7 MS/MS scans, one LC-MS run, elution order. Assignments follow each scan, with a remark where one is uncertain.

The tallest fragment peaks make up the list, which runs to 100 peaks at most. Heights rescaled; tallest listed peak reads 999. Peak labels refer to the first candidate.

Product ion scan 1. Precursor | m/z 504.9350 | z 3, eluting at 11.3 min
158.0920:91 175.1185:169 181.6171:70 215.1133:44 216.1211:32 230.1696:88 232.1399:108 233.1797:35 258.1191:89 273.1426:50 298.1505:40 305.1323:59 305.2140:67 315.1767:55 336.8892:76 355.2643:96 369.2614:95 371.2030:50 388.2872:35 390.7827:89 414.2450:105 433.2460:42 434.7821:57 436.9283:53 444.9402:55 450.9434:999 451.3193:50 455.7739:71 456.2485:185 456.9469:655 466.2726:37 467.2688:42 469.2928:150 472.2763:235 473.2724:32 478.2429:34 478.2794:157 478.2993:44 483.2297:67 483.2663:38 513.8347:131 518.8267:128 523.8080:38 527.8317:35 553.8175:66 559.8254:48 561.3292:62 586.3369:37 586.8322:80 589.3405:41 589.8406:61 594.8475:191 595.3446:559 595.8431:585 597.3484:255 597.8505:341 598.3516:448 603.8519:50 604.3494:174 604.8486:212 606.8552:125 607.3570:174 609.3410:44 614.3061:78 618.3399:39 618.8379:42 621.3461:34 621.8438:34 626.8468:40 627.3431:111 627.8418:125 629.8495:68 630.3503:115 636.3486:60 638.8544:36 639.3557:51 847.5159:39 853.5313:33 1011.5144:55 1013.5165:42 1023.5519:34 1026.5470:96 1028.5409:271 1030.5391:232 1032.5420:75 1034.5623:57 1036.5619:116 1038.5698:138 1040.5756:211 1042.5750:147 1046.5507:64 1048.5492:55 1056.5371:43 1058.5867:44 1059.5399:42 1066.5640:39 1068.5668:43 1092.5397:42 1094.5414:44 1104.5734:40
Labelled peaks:
ion	m/z
y(1)	175.1185
y(2)	232.1399
y(4)	478.2429
b(1) 2+	369.2614
b(2) 2+	434.7821
y(1)-NH3	158.0920
y(2)-NH3	215.1133
y(3)-CH4SO	315.1767
y(4)-CH4SO	414.2450
b(3)-H3PO4 2+	469.2928
b(4)-H3PO4 2+	518.8267
precursor-H3PO4 3+	472.2763
whole tag	305.2140
Assignment: [+304.2071]-K[+304.2071]MS[+79.9663]VM[+15.9949]GR - high, 90%

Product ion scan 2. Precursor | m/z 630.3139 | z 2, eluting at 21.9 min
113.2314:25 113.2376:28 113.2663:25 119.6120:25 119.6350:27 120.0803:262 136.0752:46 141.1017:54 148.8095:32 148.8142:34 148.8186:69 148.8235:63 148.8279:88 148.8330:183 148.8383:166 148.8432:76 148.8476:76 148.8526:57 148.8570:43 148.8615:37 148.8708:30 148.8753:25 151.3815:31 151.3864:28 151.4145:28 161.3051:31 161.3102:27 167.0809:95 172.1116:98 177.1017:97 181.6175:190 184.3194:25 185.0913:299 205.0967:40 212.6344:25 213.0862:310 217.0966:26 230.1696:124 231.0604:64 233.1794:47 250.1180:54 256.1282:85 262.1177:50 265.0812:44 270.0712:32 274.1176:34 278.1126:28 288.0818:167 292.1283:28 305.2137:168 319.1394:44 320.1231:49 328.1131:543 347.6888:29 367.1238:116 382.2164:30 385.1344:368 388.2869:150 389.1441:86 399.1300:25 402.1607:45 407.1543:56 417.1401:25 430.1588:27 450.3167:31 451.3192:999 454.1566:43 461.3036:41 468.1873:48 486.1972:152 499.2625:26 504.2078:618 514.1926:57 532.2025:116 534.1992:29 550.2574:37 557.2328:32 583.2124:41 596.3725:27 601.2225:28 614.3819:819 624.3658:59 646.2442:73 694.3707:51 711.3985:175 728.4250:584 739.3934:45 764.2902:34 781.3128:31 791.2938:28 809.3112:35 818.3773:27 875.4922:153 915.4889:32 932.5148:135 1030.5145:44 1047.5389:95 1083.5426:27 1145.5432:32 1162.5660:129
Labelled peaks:
ion	m/z
y(1)	451.3192
b(2)	185.0913
b(7)	809.3112
b(2)-H2O	167.0809
b(5)-H2O	534.1992
b(7)-H2O	791.2938
a(7)	781.3128
whole tag	305.2137
Assignment: [+42.0106]-AASS[+79.9663]LEQK[+304.2071] - low, 45%; or [+42.0106]-AAS[+79.9663]SLEQK[+304.2071] - very low, 30%; or none of these - very low, 25%

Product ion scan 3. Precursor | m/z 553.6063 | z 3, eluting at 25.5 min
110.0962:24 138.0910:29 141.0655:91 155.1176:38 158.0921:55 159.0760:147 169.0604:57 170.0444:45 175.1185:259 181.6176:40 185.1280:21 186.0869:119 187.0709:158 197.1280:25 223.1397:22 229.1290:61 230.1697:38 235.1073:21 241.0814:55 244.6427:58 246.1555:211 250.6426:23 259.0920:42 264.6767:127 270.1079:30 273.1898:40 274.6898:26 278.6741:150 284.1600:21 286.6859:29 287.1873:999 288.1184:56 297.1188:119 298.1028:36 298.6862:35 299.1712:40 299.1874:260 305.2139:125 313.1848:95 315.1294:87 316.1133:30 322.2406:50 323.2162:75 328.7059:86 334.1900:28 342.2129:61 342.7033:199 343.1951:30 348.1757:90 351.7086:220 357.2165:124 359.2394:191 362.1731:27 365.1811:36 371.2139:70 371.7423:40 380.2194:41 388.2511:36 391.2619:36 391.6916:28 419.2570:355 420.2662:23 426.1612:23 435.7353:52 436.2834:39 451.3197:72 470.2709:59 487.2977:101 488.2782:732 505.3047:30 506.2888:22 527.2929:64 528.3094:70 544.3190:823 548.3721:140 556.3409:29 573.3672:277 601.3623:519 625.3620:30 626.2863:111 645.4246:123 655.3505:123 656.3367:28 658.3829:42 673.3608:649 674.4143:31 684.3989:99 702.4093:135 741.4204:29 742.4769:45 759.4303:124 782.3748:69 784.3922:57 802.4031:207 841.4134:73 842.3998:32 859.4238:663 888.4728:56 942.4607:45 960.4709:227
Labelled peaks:
ion	m/z
y(1)	175.1185
y(2)	246.1555
y(3)	359.2394
y(4)	487.2977
y(5)	544.3190
y(6)	673.3608
y(7)	802.4031
y(8)	859.4238
y(9)	960.4709
b(1)	419.2570
y(1)-NH3	158.0921
y(2)-NH3	229.1290
y(3)-NH3	342.2129
y(4)-NH3	470.2709
y(5)-NH3	527.2929
y(6)-H2O	655.3505
y(6)-NH3	656.3367
y(7)-H2O	784.3922
y(8)-H2O	841.4134
y(8)-NH3	842.3998
y(9)-H2O	942.4607
b(2)-H3PO4	488.2782
b(3)-H3PO4	601.3623
b(4)-H3PO4	702.4093
b(4)-H2O	782.3748
b(5)-H3PO4	759.4303
b(6)-H3PO4	888.4728
a(1)	391.2619
TG-H2O internal	141.0655
TG internal	159.0760
GE-H2O internal	169.0604
LA internal	185.1280
GQ internal	186.0869
GE internal	187.0709
EE-H2O internal	241.0814
EE internal	259.0920
TGE-H2O internal	270.1079
TGE internal	288.1184
EGQ-H2O internal	297.1188
GEE-H2O internal	298.1028
GQL internal	299.1712
QLA internal	313.1848
EGQ internal	315.1294
GEE internal	316.1133
whole tag	305.2139
Assignment: [+304.2071]-NS[+79.9663]LTGEEGQLAR - very high, 99%

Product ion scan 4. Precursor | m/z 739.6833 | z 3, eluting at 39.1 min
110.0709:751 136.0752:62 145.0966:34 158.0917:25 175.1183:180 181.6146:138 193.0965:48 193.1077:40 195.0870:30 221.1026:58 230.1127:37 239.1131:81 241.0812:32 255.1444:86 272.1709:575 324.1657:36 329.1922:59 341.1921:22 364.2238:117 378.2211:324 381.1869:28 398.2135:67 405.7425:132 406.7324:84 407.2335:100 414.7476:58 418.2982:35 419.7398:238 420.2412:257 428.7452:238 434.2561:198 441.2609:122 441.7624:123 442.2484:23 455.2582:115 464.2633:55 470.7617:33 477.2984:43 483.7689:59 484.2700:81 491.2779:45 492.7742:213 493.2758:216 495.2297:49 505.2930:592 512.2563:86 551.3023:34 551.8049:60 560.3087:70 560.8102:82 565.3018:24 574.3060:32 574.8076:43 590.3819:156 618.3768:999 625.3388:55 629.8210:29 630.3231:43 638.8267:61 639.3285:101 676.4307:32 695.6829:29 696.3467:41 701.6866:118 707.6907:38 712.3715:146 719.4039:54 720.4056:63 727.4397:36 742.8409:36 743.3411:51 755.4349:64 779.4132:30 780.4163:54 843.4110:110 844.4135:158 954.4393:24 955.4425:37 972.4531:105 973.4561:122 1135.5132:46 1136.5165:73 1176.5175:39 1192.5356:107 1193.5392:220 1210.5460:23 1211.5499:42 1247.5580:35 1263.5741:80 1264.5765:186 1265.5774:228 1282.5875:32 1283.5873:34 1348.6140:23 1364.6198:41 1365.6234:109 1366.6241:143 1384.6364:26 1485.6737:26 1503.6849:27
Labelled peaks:
ion	m/z
y(1)	175.1183
y(2)	272.1709
b(1)	434.2561
b(2)	505.2930
b(3)	618.3768
b(4)	755.4349
b(4) 2+	378.2211
b(5) 2+	428.7452
b(6) 2+	464.2633
b(7) 2+	492.7742
b(8) 2+	574.3060
b(9) 2+	638.8267
y(1)-NH3	158.0917
y(2)-NH3	255.1444
y(3)-H3PO4	341.1921
y(4)-H3PO4	398.2135
y(5)-H3PO4	512.2563
y(6)-H3PO4	625.3388
y(7)-H3PO4	712.3715
y(8)-H3PO4	843.4110
y(9)-H3PO4	972.4531
y(10)-H3PO4	1135.5132
y(11)-H3PO4	1192.5356
y(12)-H3PO4	1263.5741
y(13)-H3PO4	1364.6198
b(5)-H2O 2+	419.7398
b(6)-H2O 2+	455.2582
b(7)-H2O 2+	483.7689
b(8)-H2O 2+	565.3018
b(9)-H2O 2+	629.8210
a(2)	477.2984
a(3)	590.3819
a(4)	727.4397
HT-H2O internal	221.1026
TAG internal	230.1127
HT internal	239.1131
imm H	110.0709
imm Y	136.0752
b(5)-H2O 2+ iso1	420.2412
b(7) 2+ iso1	493.2758
b(8) 2+ iso1	574.8076
b(9)-H2O 2+ iso1	630.3231
y(9)-H3PO4 iso1	973.4561
Assignment: [+304.2071]-EALHTAGYEMSLNGS[+79.9663]PR - very high, 99%

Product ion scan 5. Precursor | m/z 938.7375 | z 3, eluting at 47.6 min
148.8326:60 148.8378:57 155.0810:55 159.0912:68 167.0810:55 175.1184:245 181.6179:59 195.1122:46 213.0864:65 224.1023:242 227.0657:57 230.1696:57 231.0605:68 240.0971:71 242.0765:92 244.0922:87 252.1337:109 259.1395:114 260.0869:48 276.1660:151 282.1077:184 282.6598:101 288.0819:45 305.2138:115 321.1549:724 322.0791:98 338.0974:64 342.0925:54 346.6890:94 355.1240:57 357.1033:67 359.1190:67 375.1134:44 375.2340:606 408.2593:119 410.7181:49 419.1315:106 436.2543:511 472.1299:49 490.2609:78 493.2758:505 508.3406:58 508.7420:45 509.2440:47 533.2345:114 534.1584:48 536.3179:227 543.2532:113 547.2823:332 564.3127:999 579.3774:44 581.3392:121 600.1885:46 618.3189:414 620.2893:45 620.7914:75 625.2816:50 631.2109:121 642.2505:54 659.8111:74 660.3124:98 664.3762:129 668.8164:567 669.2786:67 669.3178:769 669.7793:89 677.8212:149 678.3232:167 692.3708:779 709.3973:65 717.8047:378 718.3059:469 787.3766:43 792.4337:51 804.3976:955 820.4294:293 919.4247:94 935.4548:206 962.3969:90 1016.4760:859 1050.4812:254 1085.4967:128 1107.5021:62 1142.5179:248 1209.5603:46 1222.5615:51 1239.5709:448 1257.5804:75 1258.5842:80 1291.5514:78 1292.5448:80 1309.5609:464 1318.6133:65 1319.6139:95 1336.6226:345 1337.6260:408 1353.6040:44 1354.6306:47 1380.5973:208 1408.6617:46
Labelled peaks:
ion	m/z
y(1)	175.1184
y(2)	276.1660
y(3)	375.2340
y(4)	490.2609
y(5)	547.2823
y(6)	618.3189
y(7)	804.3976
y(8)	919.4247
y(9)	1016.4760
y(9) 2+	508.7420
y(12) 2+	669.2786
y(13) 2+	717.8047
b(1)	436.2543
b(2)	493.2758
b(3)	564.3127
b(4)	692.3708
b(5)	820.4294
b(6)	935.4548
b(7)	1050.4812
b(8)	1107.5021
b(10)	1309.5609
b(11)	1380.5973
y(2)-NH3	259.1395
y(7)-NH3	787.3766
y(10)-H3PO4	1085.4967
y(10)-H3PO4 2+	543.2532
y(11)-H3PO4	1142.5179
y(12)-H3PO4	1239.5709
y(12)-H3PO4 2+	620.2893
y(13)-H3PO4	1336.6226
y(13)-H3PO4 2+	668.8164
b(10)-H2O	1291.5514
b(10)-NH3	1292.5448
a(1)	408.2593
a(3)	536.3179
a(4)	664.3762
a(5)	792.4337
PG internal	155.0810
PP internal	195.1122
PD internal	213.0864
DD internal	231.0605
DGS-H2O internal	242.0765
QD internal	244.0922
PPG internal	252.1337
DGS internal	260.0869
DDG internal	288.0819
PGS[+79.9663] internal	322.0791
QDD internal	359.1190
DDGS internal	375.1134
PPGS[+79.9663] internal	419.1315
PGS[+79.9663]PD internal	534.1584
PPGS[+79.9663]PD internal	631.2109
PDWAGD internal	642.2505
imm W	159.0912
whole tag	305.2138
y(9) 2+ iso1	509.2440
y(13)-H3PO4 2+ iso1	669.3178
y(12) 2+ iso1	669.7793
y(13) 2+ iso1	718.3059
y(13)-H3PO4 iso1	1337.6260
Assignment: [+304.2071]-MGAQQDDGSDAPPGS[+79.9663]PDWAGDVTR - very high, 99%

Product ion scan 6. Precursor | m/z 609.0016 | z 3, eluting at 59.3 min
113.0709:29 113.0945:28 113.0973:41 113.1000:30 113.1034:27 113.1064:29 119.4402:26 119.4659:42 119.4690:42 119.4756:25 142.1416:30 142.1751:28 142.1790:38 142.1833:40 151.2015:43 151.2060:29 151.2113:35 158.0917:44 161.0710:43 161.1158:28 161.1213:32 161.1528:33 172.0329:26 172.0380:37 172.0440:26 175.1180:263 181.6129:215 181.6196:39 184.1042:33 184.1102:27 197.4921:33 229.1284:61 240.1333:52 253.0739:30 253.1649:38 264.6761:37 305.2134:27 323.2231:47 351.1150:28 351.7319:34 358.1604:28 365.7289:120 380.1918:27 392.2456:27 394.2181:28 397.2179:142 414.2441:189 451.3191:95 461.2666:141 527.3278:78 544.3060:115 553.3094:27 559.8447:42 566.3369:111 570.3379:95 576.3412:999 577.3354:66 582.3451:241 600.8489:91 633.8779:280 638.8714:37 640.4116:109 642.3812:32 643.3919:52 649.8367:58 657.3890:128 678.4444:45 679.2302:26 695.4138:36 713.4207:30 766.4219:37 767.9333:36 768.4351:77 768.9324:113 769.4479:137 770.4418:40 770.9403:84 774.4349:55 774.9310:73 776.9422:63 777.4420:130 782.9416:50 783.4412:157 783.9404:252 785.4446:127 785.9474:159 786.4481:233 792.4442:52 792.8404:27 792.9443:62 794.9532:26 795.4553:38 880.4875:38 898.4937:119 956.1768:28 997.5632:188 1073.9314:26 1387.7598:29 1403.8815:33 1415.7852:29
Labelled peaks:
ion	m/z
y(1)	175.1180
y(4)	414.2441
y(5)	527.3278
y(6)	640.4116
y(7)	769.4479
y(8)	898.4937
y(9)	997.5632
y(10) 2+	577.3354
y(11) 2+	633.8779
b(1)	392.2456
b(8) 2+	649.8367
y(1)-NH3	158.0917
y(2)-NH3	229.1284
y(4)-NH3	397.2179
y(8)-H2O	880.4875
b(2)-H3PO4	461.2666
b(4)-H3PO4 2+	365.7289
b(7)-H3PO4 2+	544.3060
b(8)-H3PO4 2+	600.8489
b(9)-H3PO4 2+	657.3890
precursor-H3PO4 3+	576.3412
PAA internal	240.1333
VEE internal	358.1604
whole tag	305.2134
Assignment: [+304.2071]-SS[+79.9663]IRVEEIIPAAR - high, 95%

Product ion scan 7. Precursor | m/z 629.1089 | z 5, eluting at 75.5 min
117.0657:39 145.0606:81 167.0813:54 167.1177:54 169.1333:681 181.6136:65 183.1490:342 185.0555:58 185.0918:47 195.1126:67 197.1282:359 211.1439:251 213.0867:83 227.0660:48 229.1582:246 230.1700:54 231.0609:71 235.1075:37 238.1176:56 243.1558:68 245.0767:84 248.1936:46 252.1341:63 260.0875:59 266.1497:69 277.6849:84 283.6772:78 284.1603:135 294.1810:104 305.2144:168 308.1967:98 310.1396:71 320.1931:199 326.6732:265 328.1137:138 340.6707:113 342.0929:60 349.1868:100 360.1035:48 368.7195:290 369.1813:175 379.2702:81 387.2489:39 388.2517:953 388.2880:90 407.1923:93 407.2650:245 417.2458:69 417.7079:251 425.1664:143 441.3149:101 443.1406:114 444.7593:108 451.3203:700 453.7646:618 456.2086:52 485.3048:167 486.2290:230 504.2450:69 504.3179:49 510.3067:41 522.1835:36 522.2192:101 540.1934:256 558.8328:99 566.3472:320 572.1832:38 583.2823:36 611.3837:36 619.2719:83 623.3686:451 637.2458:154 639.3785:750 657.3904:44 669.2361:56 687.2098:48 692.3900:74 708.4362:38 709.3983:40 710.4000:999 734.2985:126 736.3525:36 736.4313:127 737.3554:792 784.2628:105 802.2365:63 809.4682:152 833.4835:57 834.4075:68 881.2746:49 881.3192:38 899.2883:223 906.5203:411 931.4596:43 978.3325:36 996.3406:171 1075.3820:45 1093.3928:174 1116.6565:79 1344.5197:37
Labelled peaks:
ion	m/z
y(1)	451.3203
y(2)	566.3472
y(2) 2+	283.6772
y(3)	623.3686
y(4)	710.4000
y(5)	809.4682
y(6)	906.5203
y(6) 2+	453.7646
y(7) 2+	510.3067
y(8)	1116.6565
y(8) 2+	558.8328
b(1)	486.2290
b(2)	583.2823
b(4)	737.3554
b(5)	834.4075
b(6)	931.4596
y(4)-H2O	692.3900
y(6)-H2O 2+	444.7593
b(2)-H3PO4	485.3048
b(4)-H3PO4	639.3785
b(5)-H3PO4	736.4313
b(6)-H3PO4	833.4835
SG-CO internal	117.0657
SG internal	145.0606
PP-CO internal	167.1177
PV-CO internal	169.1333
PL-CO internal	183.1490
PD-CO internal	185.0918
PP internal	195.1126
PV internal	197.1282
PL internal	211.1439
PD internal	213.0867
DE-H2O internal	227.0660
DD internal	231.0609
DE internal	245.0767
PPG internal	252.1341
SGD internal	260.0875
PVS-H2O internal	266.1497
PVS internal	284.1603
PVP internal	294.1810
PLP internal	308.1967
PPD internal	310.1396
PDD internal	328.1137
DDE-H2O internal	342.0929
PPGP internal	349.1868
DDE internal	360.1035
PPPD internal	407.1923
PVPL internal	407.2650
PPDD internal	425.1664
PDDD internal	443.1406
PVSGD internal	456.2086
PPPPD internal	504.2450
PVPLP internal	504.3179
PPPDD internal	522.2192
PPDDD internal	540.1934
PDDDE internal	572.1832
PPPPDD internal	619.2719
PPPDDD internal	637.2458
PPDDDE internal	669.2361
PDDDED internal	687.2098
whole tag	305.2144
Assignment: [+304.2071]-T[+79.9663]PPGPPPPDDDEDDPVPLPVSGDK[+304.2071] - very high, 99%

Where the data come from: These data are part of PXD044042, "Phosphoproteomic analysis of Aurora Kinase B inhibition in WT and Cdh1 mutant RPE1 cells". The sample was sourced from Homo sapiens. The study asks how inhibition of Aurora kinase B with barasertib changes protein phosphorylation in wild-type and Cdh1 mutant RPE1 cells. Conditions were multiplexed with TMT16 labelling, and phosphopeptides were enriched and analysed; both runs hold the pooled labelled mix. Sample conditions: strain: RPE1; material: cells; tmt mix: wild type and Cdh1 mutant, barasertib and untreated. Enzyme used for proteolysis: trypsin. Precursors were fragmented using HCD; instrument: Orbitrap Eclipse.